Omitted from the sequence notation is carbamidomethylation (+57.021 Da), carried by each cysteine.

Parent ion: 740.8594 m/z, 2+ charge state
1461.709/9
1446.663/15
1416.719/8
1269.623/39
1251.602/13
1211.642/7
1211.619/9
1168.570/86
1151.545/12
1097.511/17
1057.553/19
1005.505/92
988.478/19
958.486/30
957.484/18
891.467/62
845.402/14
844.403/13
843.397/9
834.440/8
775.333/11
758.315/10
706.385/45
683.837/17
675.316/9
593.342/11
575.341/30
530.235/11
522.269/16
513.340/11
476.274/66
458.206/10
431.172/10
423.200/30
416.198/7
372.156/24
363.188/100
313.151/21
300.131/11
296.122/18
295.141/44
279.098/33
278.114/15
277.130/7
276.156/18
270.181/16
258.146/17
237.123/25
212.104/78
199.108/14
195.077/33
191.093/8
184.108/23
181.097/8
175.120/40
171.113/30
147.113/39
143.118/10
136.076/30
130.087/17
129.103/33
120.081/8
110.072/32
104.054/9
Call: NPTYNGQMVISEK, probability 99%
Modifications: none; Mass error: +1.0 ppm; Bonds covered: 12 of 12; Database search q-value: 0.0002; From protein: L,D-transpeptidase LppS (lppS6, A0ABY3Z6Q7); Protein positions: 291-303; Species: Streptomyces rimosus; Measured neutral mass: 1479.704 Da
Fragment ions:
- Imm-M, 104.054
- y1-H2O+, 129.103
- y1-NH3+, 130.087
- Imm-Y, 136.076
- y1+, 147.113
- internal PT-CO, 171.113
- internal PT-H2O, 181.097
- a2+, 184.108
- b2-NH3+, 195.077
- internal PT, 199.108
- b2+, 212.104
- y2-H2O+, 258.146
- y2+, 276.156
- internal YN, 278.114
- b3-H2O+, 295.141
- b3-NH3+, 296.122
- internal NGQ, 300.131
- b3+, 313.151
- y3+, 363.188
- internal GQMV, 416.198
- internal NGQM, 431.172
- b4-H2O+, 458.206
- y4+, 476.274
- y5+, 575.341
- y12++, 683.837
- y6+, 706.385
- b7-NH3+, 758.315
- b7+, 775.333
- y7+, 834.440
- y8+, 891.467
- y9-NH3+, 988.478
- y9+, 1005.505
- y10-NH3+, 1151.545
- y10+, 1168.570
- y11-H2O+, 1251.602
- y11+, 1269.623

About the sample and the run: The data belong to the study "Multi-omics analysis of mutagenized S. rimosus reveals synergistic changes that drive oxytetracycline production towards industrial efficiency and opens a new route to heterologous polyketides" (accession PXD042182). The sample under study is from Streptomyces rimosus subsp. rimosus. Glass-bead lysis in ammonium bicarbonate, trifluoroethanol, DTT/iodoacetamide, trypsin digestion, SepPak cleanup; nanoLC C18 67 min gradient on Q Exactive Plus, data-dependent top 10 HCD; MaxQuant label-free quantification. Conditions of this sample: material: cells. The proteins underwent trypsin digestion. Processing: isotope clusters collapsed and converted to charge 1; other peaks left as measured.